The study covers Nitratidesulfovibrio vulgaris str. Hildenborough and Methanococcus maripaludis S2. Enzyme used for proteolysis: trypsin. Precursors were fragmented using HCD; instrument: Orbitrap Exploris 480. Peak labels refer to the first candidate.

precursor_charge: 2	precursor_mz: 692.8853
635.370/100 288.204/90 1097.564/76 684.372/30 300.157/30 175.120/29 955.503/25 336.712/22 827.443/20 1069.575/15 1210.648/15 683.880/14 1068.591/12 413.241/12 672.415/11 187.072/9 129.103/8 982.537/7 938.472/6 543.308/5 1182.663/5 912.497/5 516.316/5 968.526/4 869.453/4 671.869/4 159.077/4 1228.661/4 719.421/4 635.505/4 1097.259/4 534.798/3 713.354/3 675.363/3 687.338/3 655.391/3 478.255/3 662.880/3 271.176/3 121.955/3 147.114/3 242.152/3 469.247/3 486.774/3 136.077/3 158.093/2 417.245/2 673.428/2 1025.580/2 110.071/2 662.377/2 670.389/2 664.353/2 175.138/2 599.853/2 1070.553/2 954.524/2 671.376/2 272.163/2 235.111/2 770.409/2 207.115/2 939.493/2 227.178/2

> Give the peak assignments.
| m/z | ion |
|---|---|
| 158.09 | y1-NH3 |
| 159.08 | a2 |
| 175.12 | y1 |
| 187.07 | b2 |
| 227.18 | int LL |
| 242.15 | int LQ |
| 271.18 | y2-NH3 |
| 272.16 | a3 |
| 288.20 | y2 |
| 300.16 | b3 |
| 413.24 | b4 |
| 417.25 | y3 |
| 478.26 | y8-NH3^2 |
| 516.32 | y4 |
| 534.80 | y9-NH3^2 |
| 543.31 | y9^2 |
| 599.85 | y10^2 |
| 635.37 | y11^2 |
| 655.39 | y5-NH3 |
| 672.42 | y5 |
| 683.88 | precursor-H2O^2 |
| 684.37 | precursor-NH3^2 |
| 713.35 | b7 |
| 827.44 | y7-NH3 |
| 869.45 | b8 |
| 954.52 | y8-H2O |
| 955.50 | y8-NH3 |
| 968.53 | b9 |
| 1068.59 | y9-NH3 |
| 1069.58 | a10 |
| 1097.56 | b10 |
| 1210.65 | b11 |

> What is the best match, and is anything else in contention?
DALLQGDRVEIR
Reliability: 0.99

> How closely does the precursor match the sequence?
By calculation the m/z is 692.8808, which means an error of +6.5 ppm.

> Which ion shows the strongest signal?
m/z: 635.370 | Ion: y11^2 | Description: the last 11 residues (ALLQGDRVEIR), charge 2+

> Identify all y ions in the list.
y1, y2, y3, y4, y5, y9, y10 and y11.